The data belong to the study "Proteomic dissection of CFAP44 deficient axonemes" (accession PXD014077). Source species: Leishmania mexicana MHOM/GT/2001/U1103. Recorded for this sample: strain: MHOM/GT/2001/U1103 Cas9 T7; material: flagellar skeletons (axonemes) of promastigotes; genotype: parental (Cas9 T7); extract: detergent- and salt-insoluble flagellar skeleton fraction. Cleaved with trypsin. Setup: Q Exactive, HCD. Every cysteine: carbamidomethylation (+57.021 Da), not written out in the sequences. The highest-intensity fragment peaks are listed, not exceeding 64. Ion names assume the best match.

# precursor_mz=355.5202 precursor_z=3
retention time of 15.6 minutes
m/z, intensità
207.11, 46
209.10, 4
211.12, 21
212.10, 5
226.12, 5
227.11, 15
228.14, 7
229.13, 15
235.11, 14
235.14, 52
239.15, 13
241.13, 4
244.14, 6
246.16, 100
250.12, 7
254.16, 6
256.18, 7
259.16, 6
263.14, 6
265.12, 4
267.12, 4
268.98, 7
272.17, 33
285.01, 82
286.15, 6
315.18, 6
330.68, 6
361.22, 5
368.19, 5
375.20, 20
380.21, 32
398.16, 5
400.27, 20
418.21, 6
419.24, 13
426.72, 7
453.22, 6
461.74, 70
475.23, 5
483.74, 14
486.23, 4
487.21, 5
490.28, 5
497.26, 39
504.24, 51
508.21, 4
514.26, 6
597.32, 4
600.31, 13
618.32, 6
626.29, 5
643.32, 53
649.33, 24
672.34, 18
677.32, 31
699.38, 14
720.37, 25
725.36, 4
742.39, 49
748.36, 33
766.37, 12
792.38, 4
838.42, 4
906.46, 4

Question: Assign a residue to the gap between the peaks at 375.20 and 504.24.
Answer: The interval measures 129.04 and matches glutamate (E), residue mass 129.04.

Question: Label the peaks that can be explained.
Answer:
246.16,y2
375.20,y3
504.24,y4
330.68,y5²⁺
380.21,y6²⁺
461.74,y7²⁺
497.26,y8²⁺
228.14,y2-H2O
229.13,y2-NH3
486.23,y4-H2O
487.21,y4-NH3
643.32,y5-NH3
742.39,y6-NH3
453.22,y7-NH3²⁺
672.34,b6-H2O
207.11,int(AY-CO)
235.11,int(AY)
235.14,int(YV-CO)
256.18,int(VR)
263.14,int(YV)
286.15,int(RE)
419.24,int(YVR)
490.28,int(AYVR)
514.26,int(VREE)

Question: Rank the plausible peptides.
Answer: AAYVREEAR (99%)

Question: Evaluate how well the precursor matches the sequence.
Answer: The calculated m/z equals 355.5210; accordingly, the error equals -2.1 ppm.

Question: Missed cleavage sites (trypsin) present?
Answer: Yes: after R5 (1 in all).